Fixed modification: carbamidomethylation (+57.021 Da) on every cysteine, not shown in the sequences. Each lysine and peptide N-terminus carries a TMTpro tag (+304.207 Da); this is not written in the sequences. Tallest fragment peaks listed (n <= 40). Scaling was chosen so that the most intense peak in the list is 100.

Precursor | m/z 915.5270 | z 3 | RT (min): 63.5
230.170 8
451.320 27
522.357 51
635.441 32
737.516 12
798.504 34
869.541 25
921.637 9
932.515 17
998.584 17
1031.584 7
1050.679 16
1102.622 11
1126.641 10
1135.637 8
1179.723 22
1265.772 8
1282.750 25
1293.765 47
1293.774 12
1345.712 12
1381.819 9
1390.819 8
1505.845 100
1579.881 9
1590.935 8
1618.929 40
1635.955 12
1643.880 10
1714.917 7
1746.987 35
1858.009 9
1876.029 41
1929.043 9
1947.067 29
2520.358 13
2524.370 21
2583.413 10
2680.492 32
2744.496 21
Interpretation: KLAEENPDLQEAYIAK
Estimated confidence: 99%
Chemical formula: C105[13C]21H205N23[15N]6O37
Precursor mass error: +0.5 ppm
Share of listed intensity explained: 71%
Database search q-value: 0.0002
Source protein: Ganglioside-induced differentiation-associated protein 1 (Gdap1, D4A5X7)
Location: 237-252
Residues whose order the peaks leave open: L2-A3
Peak assignments: y1 at 451.320, y2 at 522.357, y3 at 635.441, y4 at 798.504, y5 at 869.541, y6 at 998.584, y7 at 1126.641, b1 at 737.516, b3 at 921.637, b4 at 1050.679, b5 at 1179.723, b6 at 1293.765, b7 at 1390.819, b8 at 1505.845, b9 at 1618.929, b10 at 1746.987, b11 at 1876.029, b12 at 1947.067, b11-H2O at 1858.009, b12-H2O at 1929.043, a6 at 1265.772, a9 at 1590.935
Likely co-fragmented peptide: KTESIDVM(+15.99)DAVGSNIVVSTR, charge 3, m/z 915.84; its peaks: y9 at 932.515, y10 at 1031.584, y11 at 1102.622, b6 at 1282.750, b7 at 1381.819, b9 at 1643.880, b10 at 1714.917

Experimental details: In terms of species, the sample is from Rattus norvegicus. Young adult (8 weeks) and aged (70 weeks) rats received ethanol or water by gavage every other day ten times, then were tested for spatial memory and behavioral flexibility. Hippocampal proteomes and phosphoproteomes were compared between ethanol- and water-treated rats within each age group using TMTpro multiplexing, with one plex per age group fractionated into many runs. Conditions of this sample: material: hippocampus; time: aged (70 weeks old at start); tmt mix: ethanol gavage and water gavage rats; fraction: 1. Proteins were subjected to digestion with trypsin. Note that the instrument was Q Exactive HF.